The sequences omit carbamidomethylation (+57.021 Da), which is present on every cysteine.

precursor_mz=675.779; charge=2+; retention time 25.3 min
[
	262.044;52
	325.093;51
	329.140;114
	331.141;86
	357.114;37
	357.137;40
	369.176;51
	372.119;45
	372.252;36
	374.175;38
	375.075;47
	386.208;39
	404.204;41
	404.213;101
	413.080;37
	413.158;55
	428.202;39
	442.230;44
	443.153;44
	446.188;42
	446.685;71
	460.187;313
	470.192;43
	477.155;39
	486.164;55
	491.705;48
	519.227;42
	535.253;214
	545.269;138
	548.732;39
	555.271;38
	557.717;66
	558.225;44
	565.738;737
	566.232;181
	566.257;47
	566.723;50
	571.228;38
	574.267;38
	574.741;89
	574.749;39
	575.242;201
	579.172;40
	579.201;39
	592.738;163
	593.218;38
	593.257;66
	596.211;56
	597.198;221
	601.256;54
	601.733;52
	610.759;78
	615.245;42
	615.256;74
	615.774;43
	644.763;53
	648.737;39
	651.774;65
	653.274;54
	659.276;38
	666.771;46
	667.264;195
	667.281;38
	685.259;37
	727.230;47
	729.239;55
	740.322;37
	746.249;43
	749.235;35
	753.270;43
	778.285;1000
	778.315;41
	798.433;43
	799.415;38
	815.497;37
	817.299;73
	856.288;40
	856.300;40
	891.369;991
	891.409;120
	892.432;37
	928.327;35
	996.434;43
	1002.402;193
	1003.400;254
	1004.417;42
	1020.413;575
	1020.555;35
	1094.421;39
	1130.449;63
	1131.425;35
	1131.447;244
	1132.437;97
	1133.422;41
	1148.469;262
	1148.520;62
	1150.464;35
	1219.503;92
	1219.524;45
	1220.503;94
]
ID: MAQELY[Phospho]MEQK
Confidence: secure, 99%
Formula: C54H88N13O21PS2 | Theoretical neutral mass: 1349.5397 Da | Protein: Eukaryotic translation initiation factor 3 subunit B (EIF3B, P55884) | Neutral mass: 1349.543 Da
Interpreted peaks:
331.141 → b3
375.075 → int. Y[Phospho]M
404.213 → y3
442.230 → int. AQEL
446.188 → y6^2+
460.187 → b4
486.164 → int. ELY[Phospho]
535.253 → y4
565.738 → y8-H2O^2+
574.741 → y8^2+
601.256 → y9-H2O^2+
666.771 → p-H2O^2+
667.264 → p-NH3^2+
778.285 → y5
891.369 → y6
1002.402 → y7-H2O
1020.413 → y7
1131.447 → y8-NH3
1148.469 → y8
1219.503 → y9
1220.503 → y9 isotope

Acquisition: Biological source: Homo sapiens. The enzyme used for digestion was trypsin.